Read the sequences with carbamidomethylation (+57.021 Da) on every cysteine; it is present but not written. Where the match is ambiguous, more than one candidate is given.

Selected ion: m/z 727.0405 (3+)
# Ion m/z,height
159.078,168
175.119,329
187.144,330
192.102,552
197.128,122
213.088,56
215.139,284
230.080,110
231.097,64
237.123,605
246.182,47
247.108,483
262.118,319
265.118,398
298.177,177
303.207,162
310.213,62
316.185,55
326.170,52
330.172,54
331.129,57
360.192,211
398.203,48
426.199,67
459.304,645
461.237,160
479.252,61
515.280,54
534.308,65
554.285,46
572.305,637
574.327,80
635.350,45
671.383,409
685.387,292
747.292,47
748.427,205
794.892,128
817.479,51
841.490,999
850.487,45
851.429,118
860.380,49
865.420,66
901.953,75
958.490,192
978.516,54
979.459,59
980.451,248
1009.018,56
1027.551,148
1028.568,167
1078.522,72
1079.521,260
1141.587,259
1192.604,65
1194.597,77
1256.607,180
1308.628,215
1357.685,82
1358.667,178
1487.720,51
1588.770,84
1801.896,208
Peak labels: none
Call: not identified
Neutral mass: 2178.100 Da

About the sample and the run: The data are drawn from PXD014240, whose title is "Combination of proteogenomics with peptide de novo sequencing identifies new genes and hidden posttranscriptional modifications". The sample under study is from Sordaria macrospora. Recorded for this sample: strain: R19027 (wild type); genotype: wild type; genome: PRJNA391581; material: mycelium; time: 7 days; medium: BMM liquid medium; method: trypsin digestion, pH 8. The sample was digested using trypsin.